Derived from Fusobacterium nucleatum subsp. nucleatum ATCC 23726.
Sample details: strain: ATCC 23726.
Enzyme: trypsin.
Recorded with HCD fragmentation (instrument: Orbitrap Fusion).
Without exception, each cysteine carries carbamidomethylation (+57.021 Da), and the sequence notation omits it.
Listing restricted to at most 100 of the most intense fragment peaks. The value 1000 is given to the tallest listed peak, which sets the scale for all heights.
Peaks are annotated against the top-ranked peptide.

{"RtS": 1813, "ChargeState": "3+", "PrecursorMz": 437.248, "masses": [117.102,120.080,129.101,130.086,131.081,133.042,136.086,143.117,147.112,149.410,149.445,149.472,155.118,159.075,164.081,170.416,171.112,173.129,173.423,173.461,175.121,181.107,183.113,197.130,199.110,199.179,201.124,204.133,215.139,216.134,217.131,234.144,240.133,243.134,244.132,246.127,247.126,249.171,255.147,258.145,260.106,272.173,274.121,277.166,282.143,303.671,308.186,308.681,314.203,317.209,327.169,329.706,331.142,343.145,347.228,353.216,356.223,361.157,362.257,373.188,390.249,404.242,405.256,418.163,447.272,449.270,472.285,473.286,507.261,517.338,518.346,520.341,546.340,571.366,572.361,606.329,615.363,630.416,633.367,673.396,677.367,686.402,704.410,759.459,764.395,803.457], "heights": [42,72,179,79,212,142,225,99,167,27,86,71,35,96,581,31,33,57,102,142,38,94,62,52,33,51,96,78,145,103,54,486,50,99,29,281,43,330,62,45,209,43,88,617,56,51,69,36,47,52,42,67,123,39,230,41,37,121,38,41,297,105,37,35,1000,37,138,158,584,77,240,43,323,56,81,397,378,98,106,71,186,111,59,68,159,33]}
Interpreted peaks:
129.101 y1-H2O
130.086 y1-NH3
131.081 internal SA-CO
133.042 Imm-C(cam)
136.086 a1
143.117 internal LG-CO
147.112 y1
159.075 internal SA
164.081 b1
171.112 internal LG
173.129 internal IS-CO
183.113 internal IS-H2O
201.124 internal IS
216.134 y2-H2O
234.144 y2
240.133 internal VSA-H2O
246.127 internal CI-CO
249.171 a2
258.145 internal VSA
260.106 internal VC
274.121 internal CI
277.166 b2
303.671 y5++
308.186 b6-H2O++
331.142 internal AVC
343.145 internal CIS-H2O
347.228 y3
361.157 internal CIS
362.257 a3
373.188 internal VCI
390.249 b3
447.272 b4
507.261 y4
518.346 a5
546.340 b5
606.329 y5
615.363 b6-H2O
633.367 b6
677.367 y6
686.402 b7-H2O
704.410 b7
764.395 y7
Match: (+26.02)-HLLGVSAVCISK - 0.85 / something unlisted - 0.15
PTMs: an acetaldehyde adduct on the N-terminus
Calculated mass: 1308.7224 Da
Bonds covered: 11 of 11
Order not fixed by the main ion series: none